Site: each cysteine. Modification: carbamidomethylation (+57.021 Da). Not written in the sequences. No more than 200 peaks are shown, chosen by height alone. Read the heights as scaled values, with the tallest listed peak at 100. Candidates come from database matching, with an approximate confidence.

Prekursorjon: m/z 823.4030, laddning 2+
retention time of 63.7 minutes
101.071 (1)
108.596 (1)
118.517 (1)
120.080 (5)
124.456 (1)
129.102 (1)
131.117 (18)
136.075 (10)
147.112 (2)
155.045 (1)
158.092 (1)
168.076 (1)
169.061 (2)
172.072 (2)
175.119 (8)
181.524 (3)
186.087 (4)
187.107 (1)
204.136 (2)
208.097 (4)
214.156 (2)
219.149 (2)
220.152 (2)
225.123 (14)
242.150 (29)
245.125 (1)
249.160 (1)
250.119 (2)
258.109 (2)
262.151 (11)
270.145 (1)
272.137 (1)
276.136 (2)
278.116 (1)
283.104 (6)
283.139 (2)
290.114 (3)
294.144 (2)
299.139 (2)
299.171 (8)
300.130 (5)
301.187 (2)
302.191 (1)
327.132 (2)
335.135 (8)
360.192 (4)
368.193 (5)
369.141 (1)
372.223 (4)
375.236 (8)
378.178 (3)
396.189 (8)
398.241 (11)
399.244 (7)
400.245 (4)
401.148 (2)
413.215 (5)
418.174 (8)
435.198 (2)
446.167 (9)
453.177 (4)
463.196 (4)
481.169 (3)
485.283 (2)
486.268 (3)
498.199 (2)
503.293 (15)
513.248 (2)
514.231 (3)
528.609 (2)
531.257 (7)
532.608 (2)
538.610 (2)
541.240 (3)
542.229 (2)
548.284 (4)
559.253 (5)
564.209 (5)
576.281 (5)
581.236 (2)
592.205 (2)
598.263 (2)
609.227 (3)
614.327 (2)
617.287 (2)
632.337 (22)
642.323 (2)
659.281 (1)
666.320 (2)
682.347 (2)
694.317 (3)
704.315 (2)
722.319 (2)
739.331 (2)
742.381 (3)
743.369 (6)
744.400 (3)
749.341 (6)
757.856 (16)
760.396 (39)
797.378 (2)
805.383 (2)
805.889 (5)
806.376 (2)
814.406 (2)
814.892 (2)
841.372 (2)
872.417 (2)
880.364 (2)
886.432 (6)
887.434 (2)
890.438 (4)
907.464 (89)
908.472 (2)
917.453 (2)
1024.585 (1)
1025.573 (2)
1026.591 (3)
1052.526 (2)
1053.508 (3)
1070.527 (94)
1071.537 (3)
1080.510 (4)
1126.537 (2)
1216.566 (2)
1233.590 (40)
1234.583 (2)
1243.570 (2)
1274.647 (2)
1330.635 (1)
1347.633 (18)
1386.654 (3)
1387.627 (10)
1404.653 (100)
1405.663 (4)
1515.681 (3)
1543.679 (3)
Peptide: LQGNYYFQEQLSR
Assignment confidence: firm
Modified residues: none
Chemical formula: C74H108N20O23
Theoretical neutral mass: 1644.7896 Da
Precursor mass error: +1.1 ppm
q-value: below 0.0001
Order not shown by the fragments: L1-Q2
Ions assigned: 1404.65 is y11 | 1070.53 is y8 | 907.46 is y7 | 1233.59 is y9 | 760.40 is y6 | 242.15 is b2 | 632.34 is y5 | 1347.63 is y10 | 757.86 is y12-H2O++ | 503.29 is y4 | 225.12 is b2-NH3 | 262.15 is y2 | 1387.63 is y11-NH3 | 136.08 is imm(Y) | 335.14 is internal GNY | 175.12 is y1 | 375.24 is y3 | 299.17 is b3 | 396.19 is b4-NH3 | 743.37 is y6-NH3 | 120.08 is imm(F) | 413.22 is b4 | 300.13 is internal QGN | 576.28 is b5 | 559.25 is b5-NH3 | 890.44 is y7-NH3 | 548.28 is a5 | 1405.66 is y11 iso1 | 186.09 is internal QG | 463.20 is internal QGNY | 742.38 is y6-H2O | 1053.51 is y8-NH3 | 1071.54 is y8 iso1 | 694.32 is y11-NH3++ | 1386.65 is y11-H2O | 1515.68 is y12-NH3 | 486.27 is y4-NH3 | 498.20 is internal GNYY | 1052.53 is y8-H2O | 299.14 is internal YY-CO | 722.32 is b6-NH3 | 814.89 is parent-NH3++ | 1216.57 is y9-NH3 | 276.14 is internal FQ | 214.16 is a2 | 614.33 is y5-H2O | 485.28 is y4-H2O | 327.13 is internal YY | 250.12 is internal NY-CO | 908.47 is y7 iso1 | 1234.58 is y9 iso1 | 258.11 is internal QE | 172.07 is internal GN | 158.09 is y1-NH3 | 278.12 is internal NY | 245.13 is y2-NH3 | 101.07 is imm(Q)

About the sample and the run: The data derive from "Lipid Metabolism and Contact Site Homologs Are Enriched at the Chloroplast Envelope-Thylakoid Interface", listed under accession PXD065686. This sample is of Lathyrus oleraceus origin. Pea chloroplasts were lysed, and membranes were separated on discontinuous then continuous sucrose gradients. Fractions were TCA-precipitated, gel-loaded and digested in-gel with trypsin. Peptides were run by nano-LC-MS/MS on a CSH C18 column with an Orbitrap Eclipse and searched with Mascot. Sample conditions: material: chloroplast membrane fraction; extract: sucrose gradient membrane fraction, in-gel tryptic digest. Digest: trypsin. The peptides were measured on Orbitrap Eclipse.